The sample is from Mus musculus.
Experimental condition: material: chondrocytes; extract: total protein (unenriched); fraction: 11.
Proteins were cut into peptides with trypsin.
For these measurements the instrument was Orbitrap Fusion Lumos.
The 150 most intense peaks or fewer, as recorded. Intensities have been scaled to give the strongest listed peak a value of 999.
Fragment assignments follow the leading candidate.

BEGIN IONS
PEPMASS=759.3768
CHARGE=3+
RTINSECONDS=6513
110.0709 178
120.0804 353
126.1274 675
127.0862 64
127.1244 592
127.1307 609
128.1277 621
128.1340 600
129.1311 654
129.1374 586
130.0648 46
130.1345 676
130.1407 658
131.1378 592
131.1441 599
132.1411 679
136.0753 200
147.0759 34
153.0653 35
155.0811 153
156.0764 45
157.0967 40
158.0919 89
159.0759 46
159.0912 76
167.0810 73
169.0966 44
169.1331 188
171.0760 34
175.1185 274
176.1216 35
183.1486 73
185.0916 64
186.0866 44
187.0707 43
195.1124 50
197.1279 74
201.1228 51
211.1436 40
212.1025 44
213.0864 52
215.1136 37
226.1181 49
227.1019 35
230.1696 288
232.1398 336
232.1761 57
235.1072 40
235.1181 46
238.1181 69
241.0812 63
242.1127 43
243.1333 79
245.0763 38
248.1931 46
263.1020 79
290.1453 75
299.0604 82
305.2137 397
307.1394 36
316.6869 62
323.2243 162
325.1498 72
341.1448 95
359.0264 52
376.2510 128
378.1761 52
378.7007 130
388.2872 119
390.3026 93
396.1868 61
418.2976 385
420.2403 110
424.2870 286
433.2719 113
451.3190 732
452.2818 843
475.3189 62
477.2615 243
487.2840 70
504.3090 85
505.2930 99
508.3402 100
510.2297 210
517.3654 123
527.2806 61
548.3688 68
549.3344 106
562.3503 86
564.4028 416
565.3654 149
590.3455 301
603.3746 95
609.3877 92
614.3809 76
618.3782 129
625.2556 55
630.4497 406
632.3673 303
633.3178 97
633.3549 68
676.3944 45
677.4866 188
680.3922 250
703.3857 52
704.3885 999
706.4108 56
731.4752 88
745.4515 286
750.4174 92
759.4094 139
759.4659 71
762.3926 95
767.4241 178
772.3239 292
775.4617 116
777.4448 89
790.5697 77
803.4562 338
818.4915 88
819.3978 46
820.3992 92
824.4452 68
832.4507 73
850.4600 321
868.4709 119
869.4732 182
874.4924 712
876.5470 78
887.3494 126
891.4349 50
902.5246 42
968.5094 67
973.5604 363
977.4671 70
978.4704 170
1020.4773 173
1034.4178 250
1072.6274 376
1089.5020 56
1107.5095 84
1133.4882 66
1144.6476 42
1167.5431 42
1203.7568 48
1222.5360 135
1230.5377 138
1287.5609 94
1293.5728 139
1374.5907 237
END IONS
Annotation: y1 +R (175.1185) | y2 +G (232.1398) | y4 +YD (510.2297) | y5 +D (625.2556) | y6 +F (772.3239) | y7 +D (887.3494) | y8 +F (1034.4178) | y9 +V (1133.4882) | y10 +P (1230.5377) | y11 +G (1287.5609) | y12 +S (1374.5907) | b1 +[TMTpro]-N[Deamidated] (420.2403) | b2 +G (477.2615) | b3 +I (590.3455) | b4 +N (704.3885) | b5 +V (803.4562) | b6 +V (902.5246) | y1-NH3 (158.0919) | y2-NH3 (215.1136) | a3 (562.3503) | a4 (676.3944) | a5 (775.4617) | internal SGP (242.1127) | imm. F (120.0804) | imm. Y (136.0753) | intact tag (305.2137) | reporter ion (126.1274) | reporter ion (127.1244) | reporter ion (127.1307) | reporter ion (128.1277) | reporter ion (128.1340) | reporter ion (129.1311) | reporter ion (129.1374) | reporter ion (130.1345) | reporter ion (130.1407) | reporter ion (131.1378) | reporter ion (131.1441) | reporter ion (132.1411) | y1 13C (176.1216)
Putative IDs:
* [TMTpro]-N[Deamidated]GINVVSGPVFDFDYDGR (secure)
Modified residues: a TMTpro tag on the N-terminus and deamidation on N1
Elemental formula: C96[13C]7H151N23[15N]2O33
Calculated mass: 2275.1082 Da
Precursor error: +0.2 ppm
Intensity explained: 48%
From protein: Ectonucleotide pyrophosphatase/phosphodiesterase family member 1 (Enpp1, P06802)
Residues: 770-787
Precursor neutral mass: 2275.109 Da